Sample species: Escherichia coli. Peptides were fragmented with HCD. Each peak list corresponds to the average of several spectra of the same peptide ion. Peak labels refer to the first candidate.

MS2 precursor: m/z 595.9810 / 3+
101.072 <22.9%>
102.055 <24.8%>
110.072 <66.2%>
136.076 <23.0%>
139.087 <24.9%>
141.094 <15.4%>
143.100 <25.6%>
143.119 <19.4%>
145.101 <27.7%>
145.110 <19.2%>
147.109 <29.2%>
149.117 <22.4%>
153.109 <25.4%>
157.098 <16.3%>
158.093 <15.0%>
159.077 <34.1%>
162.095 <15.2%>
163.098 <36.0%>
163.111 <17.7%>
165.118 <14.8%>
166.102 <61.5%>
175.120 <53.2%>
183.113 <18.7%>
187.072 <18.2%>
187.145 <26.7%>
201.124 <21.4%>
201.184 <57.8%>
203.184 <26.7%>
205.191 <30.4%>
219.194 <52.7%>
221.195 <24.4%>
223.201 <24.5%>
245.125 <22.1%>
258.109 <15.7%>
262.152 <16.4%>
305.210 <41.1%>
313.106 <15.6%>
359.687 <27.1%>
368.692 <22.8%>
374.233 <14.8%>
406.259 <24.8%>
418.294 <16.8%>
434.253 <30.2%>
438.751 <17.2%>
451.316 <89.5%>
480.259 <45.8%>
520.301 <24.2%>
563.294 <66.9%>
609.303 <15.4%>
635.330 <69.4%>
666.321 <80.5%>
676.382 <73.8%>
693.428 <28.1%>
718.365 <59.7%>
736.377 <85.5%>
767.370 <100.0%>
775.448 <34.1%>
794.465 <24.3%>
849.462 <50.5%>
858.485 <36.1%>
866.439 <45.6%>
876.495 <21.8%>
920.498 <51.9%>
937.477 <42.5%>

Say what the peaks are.
102.055 imm(E), 158.093 y1-NH3, 175.120 y1, 245.125 y2-NH3, 258.109 internal-GEA, 262.152 y2, 305.210 tag ion, 406.259 b1, 480.259 y4, 520.301 b2, 609.303 y5, 635.330 b3, 666.321 y6, 718.365 b4-H2O, 736.377 b4, 767.370 y7, 849.462 b5, 866.439 y8, 920.498 b6, 937.477 y9

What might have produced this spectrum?
[+304.2054]-TNDTLAVTGEAFSR
Probability: 0.99
Other possibilities: none

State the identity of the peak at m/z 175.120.
m/z 175.120 corresponds to y1, i.e. the last residue (R), charge 1+.

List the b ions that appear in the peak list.
b1, b2, b3, b4, b5 and b6.

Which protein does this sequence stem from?
L-cystine-binding protein TcyJ (tcyJ, P0AEM9), residues 208 to 221.

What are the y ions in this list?
y1, y2, y4, y5, y6, y7, y8 and y9.